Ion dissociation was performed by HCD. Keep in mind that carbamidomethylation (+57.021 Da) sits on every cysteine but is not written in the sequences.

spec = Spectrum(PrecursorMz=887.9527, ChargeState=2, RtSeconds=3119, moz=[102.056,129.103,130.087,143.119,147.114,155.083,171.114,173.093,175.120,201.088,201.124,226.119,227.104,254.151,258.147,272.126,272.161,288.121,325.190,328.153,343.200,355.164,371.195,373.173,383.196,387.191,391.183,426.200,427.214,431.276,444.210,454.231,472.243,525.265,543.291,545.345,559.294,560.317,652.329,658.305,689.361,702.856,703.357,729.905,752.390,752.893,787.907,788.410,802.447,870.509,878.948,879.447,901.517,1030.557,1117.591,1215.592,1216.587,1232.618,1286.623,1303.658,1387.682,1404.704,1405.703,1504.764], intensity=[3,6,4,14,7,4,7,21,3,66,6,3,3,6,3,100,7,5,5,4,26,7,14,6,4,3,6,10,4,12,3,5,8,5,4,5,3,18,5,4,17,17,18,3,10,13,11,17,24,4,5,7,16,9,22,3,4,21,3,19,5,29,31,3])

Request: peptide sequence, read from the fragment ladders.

The precursor at m/z 887.9527, charge 2+, has a neutral mass of 1773.891 Da.

y series | from C-terminus | start H2O + H+ (19.018):
y1 147.114: +128.096 = K
y3 431.276: +284.162 = possibly Q + R
y4 560.317: +129.041 = E
y5 689.361: +129.044 = E
y6 802.447: +113.086 = L/I
y7 901.517: +99.070 = V
y8 1030.557: +129.040 = E
y9 1117.591: +87.034 = S
y10 1232.618: +115.027 = D
y11 1303.658: +71.040 = A
y12 1404.704: +101.046 = T
Taking the last y ion from MH+ leaves 370.19 = an unassigned stretch

b series | from N-terminus | start H+ (1.007):
b2 201.088: +200.081 = possibly A + E
b3 272.126: +71.038 = A
b4 371.195: +99.069 = V
b5 472.243: +101.048 = T
b? 658.305: +186.062 = possibly W, or A + D, or E + G

The steps fix <200.081>AVTADSEVLEE<284.162>K, where a mass stands for residues that they leave open. Leu and Ile weigh the same, so both are written L.

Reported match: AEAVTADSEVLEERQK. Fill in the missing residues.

200.081 Da is AE, whose residues add up to 200.080.
284.162 Da is RQ, whose residues add up to 284.160.
Total: 1773.874 Da calculated, 1773.891 Da from the precursor.

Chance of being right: 99%
Interpreted peaks: 102.056 is imm(E) | 129.103 is y(1)-H2O+ | 130.087 is y(1)-NH3+ | 143.119 is int. AV-CO | 147.114 is y(1)+ | 171.114 is int. AV | 173.093 is a(2)+ | 201.088 is b(2)+ | 201.124 is int. VT | 254.151 is int. AVT-H2O | 258.147 is y(2)-NH3+ | 272.126 is b(3)+ | 272.161 is int. AVT | 288.121 is int. TAD | 343.200 is a(4)+ | 371.195 is b(4)+ | 387.191 is int. VTAD | 431.276 is y(3)+ | 454.231 is b(5)-H2O+ | 472.243 is b(5)+ | 525.265 is b(6)-H2O+ | 543.291 is y(4)-NH3+ | 559.294 is y(9)++ | 560.317 is y(4)+ | 652.329 is y(11)++ | 658.305 is b(7)+ | 689.361 is y(5)+ | 702.856 is y(12)++ | 703.357 is y(12)++ isotope | 752.390 is y(13)++ | 752.893 is y(13)++ isotope | 787.907 is y(14)++ | 788.410 is y(14)++ isotope | 802.447 is y(6)+ | 878.948 is parent-H2O++ | 879.447 is parent-H2O++ isotope | 901.517 is y(7)+ | 1030.557 is y(8)+ | 1117.591 is y(9)+ | 1232.618 is y(10)+ | 1286.623 is y(11)-NH3+ | 1303.658 is y(11)+ | 1387.682 is y(12)-NH3+ | 1404.704 is y(12)+ | 1405.703 is y(12)+ isotope